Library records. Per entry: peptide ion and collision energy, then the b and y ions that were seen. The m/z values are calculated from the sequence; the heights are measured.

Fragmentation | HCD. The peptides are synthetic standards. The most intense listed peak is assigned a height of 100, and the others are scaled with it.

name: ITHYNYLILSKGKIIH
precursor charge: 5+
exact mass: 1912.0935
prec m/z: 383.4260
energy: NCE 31
peak_mz, Height, label
156.077, 100, y1
269.161, 22, y2
284.184, 1, y5++
315.156, 3, b5++
348.232, 18, y6++
352.198, 9, b3
382.245, 9, y3
391.748, 59, y7++
396.687, 5, b6++
448.290, 50, y8++
453.229, 2, b7++
504.832, 19, y9++
510.340, 5, y4
515.261, 5, b4
561.374, 2, y10++
567.361, 39, y5
629.304, 21, b5
695.456, 9, y6
782.488, 19, y7
792.367, 29, b6
895.572, 4, y8
905.452, 4, b7
$$$$

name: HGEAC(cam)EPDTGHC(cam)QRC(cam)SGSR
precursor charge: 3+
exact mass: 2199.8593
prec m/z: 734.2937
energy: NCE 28
peak_mz, Height, label
195.088, 24, b2
324.130, 12, b3
395.167, 5, b4
505.716, 3, y8++
653.280, 100, y11++
684.241, 13, b6
759.320, 43, y13++
823.842, 7, y14++
896.320, 31, b8
903.857, 20, y15++
939.375, 40, y16++
1003.897, 44, y17++
1032.407, 77, y18++
$$$$

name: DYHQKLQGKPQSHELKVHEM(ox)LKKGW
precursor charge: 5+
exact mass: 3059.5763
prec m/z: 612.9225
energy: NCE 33
peak_mz, Height, label
205.097, 48, y1
262.119, 56, y2
279.098, 20, b2
390.214, 50, y3
393.201, 18, b6++
416.156, 80, b3
454.239, 27, y7++
457.230, 12, b7++
516.595, 24, b13+++
518.309, 14, y4
522.768, 37, y8++
544.215, 43, b4
549.788, 45, b9++
550.964, 21, y13+++
559.609, 32, b14+++
572.303, 22, y9++
636.350, 26, y10++
655.012, 100, y16+++
672.310, 35, b5
692.892, 48, y11++
716.718, 31, y18+++
757.413, 38, y12++
778.428, 22, y6
797.099, 17, y20+++
839.797, 16, y21+++
869.459, 21, y14++
982.015, 19, y16++
982.524, 15, y24+++
$$$$

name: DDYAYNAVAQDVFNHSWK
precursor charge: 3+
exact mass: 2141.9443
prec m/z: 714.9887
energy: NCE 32
peak_mz, Height, label
147.113, 27, y1
231.061, 67, b2
333.192, 17, y2
394.124, 100, b3
420.224, 26, y3
465.162, 35, b4
557.283, 28, y4
580.778, 6, y9++
616.296, 33, y10++
628.225, 4, b5
665.831, 29, y11++
671.326, 27, y5
701.349, 28, y12++
758.371, 26, y13++
813.305, 3, b7
818.394, 43, y6
839.902, 37, y14++
875.421, 27, y15++
917.463, 27, y7
956.952, 8, y16++
1032.490, 45, y8
1160.548, 32, y9
1231.585, 100, y10
1330.654, 26, y11
1401.691, 8, y12
$$$$

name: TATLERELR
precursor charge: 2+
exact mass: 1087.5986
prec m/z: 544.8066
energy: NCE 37
peak_mz, Height, label
173.092, 56, b2
175.119, 70, y1
274.140, 16, b3
287.177, 38, y4++
288.203, 100, y2
351.698, 3, y5++
408.240, 7, y6++
417.246, 10, y3
458.764, 13, y7++
494.283, 10, y8++
516.266, 4, b5
573.347, 5, y4
672.367, 17, b6
702.389, 5, y5
801.410, 41, b7
815.473, 4, y6
914.494, 11, b8
916.521, 4, y7
$$$$

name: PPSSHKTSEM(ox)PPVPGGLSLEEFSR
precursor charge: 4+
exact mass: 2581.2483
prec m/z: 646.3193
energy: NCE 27
peak_mz, Height, label
175.119, 7, y1
262.151, 6, y2
390.698, 6, y6++
399.185, 5, b11+++
409.219, 19, y3
431.536, 5, b12+++
434.214, 7, y7++
464.559, 5, b13+++
538.262, 37, y4
549.748, 9, b10++
596.304, 36, y11++
598.274, 9, b11++
601.630, 9, b18+++
634.331, 3, b6
645.838, 24, y12++
667.305, 74, y5
682.338, 10, b20+++
696.335, 100, b13++
773.372, 10, b15++
774.375, 4, b22+++
780.389, 32, y6
801.883, 58, b16++
803.386, 9, b23+++
858.425, 21, b17++
867.421, 46, y7
901.941, 12, b18++
1094.548, 4, y10
1098.488, 5, b10
1191.600, 6, y11
1391.662, 3, b13
$$$$

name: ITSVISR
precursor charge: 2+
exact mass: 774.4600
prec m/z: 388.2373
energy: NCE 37
peak_mz, Height, label
175.119, 90, y1
215.139, 28, b2
262.151, 25, y2
302.171, 4, b3
375.235, 64, y3
401.239, 2, b4
474.303, 21, y4
561.336, 100, y5
662.383, 73, y6
$$$$

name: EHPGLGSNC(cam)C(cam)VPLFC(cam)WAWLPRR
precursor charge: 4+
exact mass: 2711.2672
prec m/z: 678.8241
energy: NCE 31
peak_mz, Height, label
175.119, 17, y1
267.109, 12, b2
396.685, 5, b8++
428.273, 3, y3
476.701, 3, b9++
501.268, 8, y11+++
534.267, 3, b5
541.357, 1, y4
572.795, 5, y8++
591.289, 3, b6
646.329, 16, y9++
678.321, 4, b7
702.872, 8, y10++
751.398, 100, y11++
792.363, 6, b8
800.932, 7, y12++
880.947, 6, y13++
960.963, 2, y14++
$$$$

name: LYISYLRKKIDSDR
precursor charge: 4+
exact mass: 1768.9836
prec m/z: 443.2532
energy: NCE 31
peak_mz, Height, label
175.119, 11, y1
277.155, 8, b2
290.146, 1, y2
303.148, 1, y5++
367.196, 2, y6++
377.178, 10, y3
389.241, 1, b9+++
431.243, 1, y7++
431.914, 4, y10+++
460.925, 17, y11+++
492.205, 6, y4
494.289, 1, b12+++
498.619, 34, y12+++
509.294, 2, y8++
552.974, 13, y13+++
565.836, 7, y9++
605.289, 6, y5
640.334, 1, b5
647.367, 18, y10++
690.883, 100, y11++
733.384, 1, y6
747.425, 8, y12++
861.479, 1, y7
$$$$

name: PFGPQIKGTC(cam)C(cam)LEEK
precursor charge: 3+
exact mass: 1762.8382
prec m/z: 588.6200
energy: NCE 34
peak_mz, Height, label
147.113, 35, y1
245.128, 34, b2
276.155, 33, y2
302.150, 22, b3
405.198, 16, y3
518.282, 9, y4
527.261, 23, b5
562.757, 13, y9++
619.299, 6, y10++
623.789, 3, b11++
640.345, 16, b6
678.313, 12, y5
683.329, 5, y11++
731.855, 40, y12++
760.366, 100, y13++
768.440, 3, b7
833.900, 75, y14++
838.343, 15, y6
939.391, 14, y7
996.412, 94, y8
1124.507, 57, y9
1237.592, 21, y10
1365.650, 2, y11
$$$$

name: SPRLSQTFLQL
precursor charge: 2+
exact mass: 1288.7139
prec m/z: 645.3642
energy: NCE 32
peak_mz, Height, label
132.102, 7, y1
260.160, 22, y2
335.188, 2, b6++
341.193, 4, b3
373.245, 5, y3
385.711, 9, b7++
454.277, 3, b4
459.246, 11, b8++
515.788, 5, b9++
520.313, 1, y4
541.309, 5, b5
579.817, 1, b10++
669.368, 17, b6
770.416, 44, b7
917.484, 100, b8
1030.568, 75, b9
1158.627, 7, b10
$$$$

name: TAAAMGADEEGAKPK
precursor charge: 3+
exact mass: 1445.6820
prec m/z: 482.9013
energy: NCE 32
peak_mz, Height, label
147.113, 20, y1
173.092, 100, b2
244.129, 31, b3
244.166, 52, y2
315.166, 17, b4
372.261, 13, y3
437.219, 15, y8++
443.298, 6, y4
500.319, 44, y5
501.249, 55, y10++
566.769, 84, y11++
602.287, 50, y12++
629.362, 27, y6
637.806, 73, y13++
673.324, 17, y14++
758.404, 17, y7
873.431, 33, y8
944.468, 17, y9
1001.490, 55, y10
1132.530, 10, y11
$$$$